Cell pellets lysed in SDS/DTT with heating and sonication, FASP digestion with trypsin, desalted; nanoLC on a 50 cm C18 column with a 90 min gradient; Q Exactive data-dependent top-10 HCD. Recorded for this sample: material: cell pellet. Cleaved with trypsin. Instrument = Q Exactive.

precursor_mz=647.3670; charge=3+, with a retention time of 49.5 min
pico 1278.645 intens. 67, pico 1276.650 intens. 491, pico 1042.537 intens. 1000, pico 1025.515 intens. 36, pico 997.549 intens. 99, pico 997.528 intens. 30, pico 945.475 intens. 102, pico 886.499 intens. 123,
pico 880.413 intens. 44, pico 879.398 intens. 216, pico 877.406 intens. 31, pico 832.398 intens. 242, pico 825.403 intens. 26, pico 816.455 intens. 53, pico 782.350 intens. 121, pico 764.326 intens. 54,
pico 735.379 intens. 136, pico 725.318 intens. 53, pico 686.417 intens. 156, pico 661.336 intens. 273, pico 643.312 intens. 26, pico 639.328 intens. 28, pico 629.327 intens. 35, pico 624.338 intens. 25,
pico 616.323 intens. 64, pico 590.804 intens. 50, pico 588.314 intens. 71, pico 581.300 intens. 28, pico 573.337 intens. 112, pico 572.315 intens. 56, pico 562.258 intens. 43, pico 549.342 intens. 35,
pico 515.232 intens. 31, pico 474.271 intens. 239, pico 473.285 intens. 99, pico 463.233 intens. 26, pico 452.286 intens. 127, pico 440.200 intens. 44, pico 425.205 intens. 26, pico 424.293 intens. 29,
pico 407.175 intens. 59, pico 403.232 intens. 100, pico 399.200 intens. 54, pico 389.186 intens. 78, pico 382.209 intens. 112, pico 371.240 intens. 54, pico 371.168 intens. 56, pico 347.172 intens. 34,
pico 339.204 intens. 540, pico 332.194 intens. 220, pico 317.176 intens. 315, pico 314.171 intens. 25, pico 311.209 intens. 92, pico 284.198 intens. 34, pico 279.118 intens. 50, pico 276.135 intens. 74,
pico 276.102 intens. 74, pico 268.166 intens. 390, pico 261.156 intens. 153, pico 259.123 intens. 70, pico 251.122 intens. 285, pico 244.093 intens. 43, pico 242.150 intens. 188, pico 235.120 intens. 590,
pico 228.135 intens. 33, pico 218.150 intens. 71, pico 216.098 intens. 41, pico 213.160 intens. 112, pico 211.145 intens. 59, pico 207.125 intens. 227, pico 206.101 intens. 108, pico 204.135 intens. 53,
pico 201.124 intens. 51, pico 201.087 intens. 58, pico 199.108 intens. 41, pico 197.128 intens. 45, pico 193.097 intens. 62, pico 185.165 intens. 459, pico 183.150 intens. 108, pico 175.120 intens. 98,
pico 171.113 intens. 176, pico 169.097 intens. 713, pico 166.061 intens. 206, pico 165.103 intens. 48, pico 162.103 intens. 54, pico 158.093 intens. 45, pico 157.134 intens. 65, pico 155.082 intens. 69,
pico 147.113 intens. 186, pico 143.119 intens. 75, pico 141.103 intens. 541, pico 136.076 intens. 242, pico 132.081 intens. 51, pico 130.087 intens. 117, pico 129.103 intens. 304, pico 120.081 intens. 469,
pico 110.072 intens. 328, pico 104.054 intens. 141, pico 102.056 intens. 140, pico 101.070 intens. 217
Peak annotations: [(147.11, "y1 +K"), (218.15, "y2 +A"), (332.19, "y3 +N"), (463.23, "y4 +M"), (661.34, "y6 +PT"), (832.40, "y8 +GN"), (1042.54, "y10 +PL"), (1276.65, "y12 +PH"), (213.16, "b2 +IV"), (129.10, "y1-H2O"), (130.09, "y1-NH3"), (201.12, "y2-NH3"), (1025.52, "y10-NH3"), (581.30, "y11-H2O(2+)"), (185.17, "a2"), (242.15, "AVA internal"), (268.17, "VPA internal"), (284.20, "VAI internal"), (339.20, "PAVA internal"), (382.21, "PLGN internal"), (452.29, "PAVAI internal"), (515.23, "PTMNA internal"), (549.34, "PAVAIP internal"), (616.32, "PHPLGN internal"), (104.05, "M immonium"), (110.07, "H immonium")]
Possible identities:
1) IVPAVAIPHPLGNPTMNAK	98%
Calculated mass: 1939.0713 Da
Intensity explained: 40%
From protein: Glycine reductase complex component B subunit gamma (HMPREF9195_00485, A0AA87TFP9)
Residues: 29-47
Neutral mass: 1939.079 Da
Looks chimeric with: MFQAELVAAAGGK [z=2] - y2 204.14, y3 261.16, b2 279.12, y5 403.23, b3 407.18, y6 474.27, y7 573.34, y8 686.42, y10 886.50